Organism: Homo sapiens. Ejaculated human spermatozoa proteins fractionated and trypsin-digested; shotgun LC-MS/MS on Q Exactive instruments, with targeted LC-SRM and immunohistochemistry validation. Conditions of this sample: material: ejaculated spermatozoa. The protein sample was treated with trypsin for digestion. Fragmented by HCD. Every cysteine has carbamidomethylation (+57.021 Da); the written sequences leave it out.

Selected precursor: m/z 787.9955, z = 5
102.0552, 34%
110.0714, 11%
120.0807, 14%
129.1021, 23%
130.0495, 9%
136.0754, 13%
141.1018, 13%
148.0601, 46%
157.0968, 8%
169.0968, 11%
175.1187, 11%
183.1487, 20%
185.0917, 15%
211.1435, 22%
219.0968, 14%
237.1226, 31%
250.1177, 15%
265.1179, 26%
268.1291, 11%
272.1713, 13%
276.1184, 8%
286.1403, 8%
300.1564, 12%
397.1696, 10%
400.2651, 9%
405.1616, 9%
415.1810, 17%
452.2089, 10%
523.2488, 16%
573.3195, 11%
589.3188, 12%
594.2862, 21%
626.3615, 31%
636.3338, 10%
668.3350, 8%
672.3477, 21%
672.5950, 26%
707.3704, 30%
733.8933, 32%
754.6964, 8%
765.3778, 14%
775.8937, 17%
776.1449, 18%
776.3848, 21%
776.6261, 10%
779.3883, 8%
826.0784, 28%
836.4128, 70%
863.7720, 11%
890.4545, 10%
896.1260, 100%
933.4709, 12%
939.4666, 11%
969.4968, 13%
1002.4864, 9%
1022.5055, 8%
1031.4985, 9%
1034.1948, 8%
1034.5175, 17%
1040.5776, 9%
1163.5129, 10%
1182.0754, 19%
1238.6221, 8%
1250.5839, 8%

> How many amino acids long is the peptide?
The peptide has 35 residues.

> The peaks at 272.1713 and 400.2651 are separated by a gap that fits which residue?
The gap comes to 128.0938. The residue that fits is lysine (K), residue mass 128.0950.

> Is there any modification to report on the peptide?
Yes, list deamidation on N25.

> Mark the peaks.
y1+ +R 175.12
y2+ +P 272.17
y3+ +K 400.27
y5+ +PE 626.36
y9+ 1040.58
y10++ +H 589.32
y17++ 1031.50
y19+++ +TV 754.70
y20++ +T 1182.08
y21++ +L 1238.62
y21+++ 826.08
y22+++ +L 863.77
y23+++ +P 896.13
y27+++ 1034.19
b2+ +AP 169.10
b5+ +PQE 523.25
b6+ +A 594.29
b7+ +L 707.37
b8+ +E 836.41
b9+ +P 933.47
b12+ +STE 1250.58
b10-H2O+ 1002.49
a2+ 141.10
int(PS-CO) 157.10
int(PL-CO) 183.15
int(PS) 185.09
int(PL) 211.14
int(PST-H2O) 268.13
int(PST) 286.14
int(EPST) 415.18
int(PPQEAL) 636.33
Imm-E 102.06
Imm-H 110.07

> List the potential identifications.
1. APPQEALEPSTEPLLTTVEEREPEN(+0.98)HAETLPEKPR [98%]

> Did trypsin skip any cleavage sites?
1 in total, after R21.

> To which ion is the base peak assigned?
It is y23+++ at m/z 896.1260: the last 23 residues (PLLTTVEEREPENHAETLPEKPR), charge 3+.